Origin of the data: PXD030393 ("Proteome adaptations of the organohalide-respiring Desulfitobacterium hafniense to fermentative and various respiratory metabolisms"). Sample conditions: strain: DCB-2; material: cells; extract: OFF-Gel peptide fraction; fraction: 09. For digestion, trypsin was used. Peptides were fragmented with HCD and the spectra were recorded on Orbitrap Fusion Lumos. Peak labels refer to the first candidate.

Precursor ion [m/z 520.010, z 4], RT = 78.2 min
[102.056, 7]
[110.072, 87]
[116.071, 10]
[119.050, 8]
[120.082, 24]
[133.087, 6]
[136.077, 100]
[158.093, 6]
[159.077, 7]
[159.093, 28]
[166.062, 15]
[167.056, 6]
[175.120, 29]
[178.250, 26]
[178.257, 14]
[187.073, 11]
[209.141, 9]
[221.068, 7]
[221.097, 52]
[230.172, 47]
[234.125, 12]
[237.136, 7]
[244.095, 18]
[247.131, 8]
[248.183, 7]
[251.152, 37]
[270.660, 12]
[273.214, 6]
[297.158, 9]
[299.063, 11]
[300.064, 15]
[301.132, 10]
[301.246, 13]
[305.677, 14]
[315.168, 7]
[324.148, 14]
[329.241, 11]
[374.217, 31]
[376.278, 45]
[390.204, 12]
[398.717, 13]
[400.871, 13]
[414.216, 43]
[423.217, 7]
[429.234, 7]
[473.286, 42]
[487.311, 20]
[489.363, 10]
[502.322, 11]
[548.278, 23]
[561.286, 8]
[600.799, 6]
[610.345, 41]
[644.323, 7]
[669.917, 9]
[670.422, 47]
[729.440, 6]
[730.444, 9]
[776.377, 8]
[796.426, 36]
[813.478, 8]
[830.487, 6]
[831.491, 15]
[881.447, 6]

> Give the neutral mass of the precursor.
Taking the proton mass 1.00728 off the m/z and then multiplying by 4 gives 2076.011 Da.

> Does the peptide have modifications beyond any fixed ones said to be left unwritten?
No modification to report.

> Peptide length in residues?
The peptide is 17 residues long.

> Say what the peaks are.
| m/z | ion |
|---|---|
| 102.056 | imm E |
| 110.072 | imm H |
| 120.082 | imm F |
| 136.077 | imm Y |
| 158.093 | y1-NH3 |
| 159.077 | internal GE-CO |
| 159.093 | imm W |
| 175.120 | y1 |
| 187.073 | internal GE |
| 209.141 | internal HV-CO |
| 237.136 | internal HV |
| 244.095 | internal GEG |
| 251.152 | b2 |
| 301.132 | internal HY |
| 305.677 | y5(2+) |
| 324.148 | internal WH |
| 374.217 | y3 |
| 390.204 | y6-NH3(2+) |
| 398.717 | y6(2+) |
| 414.216 | b3 |
| 423.217 | internal VWH |
| 473.286 | y4 |
| 561.286 | b4 |
| 610.345 | y5 |
| 644.323 | b5-H2O |
| 776.377 | b6 |
| 796.426 | y6 |

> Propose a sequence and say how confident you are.
IHYFTNYGEGVWHVAQR - 0.99

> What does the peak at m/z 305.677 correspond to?
m/z 305.677: y5(2+), the last 5 residues (HVAQR), charge 2+.

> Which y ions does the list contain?
y1, y3, y4, y5 and y6.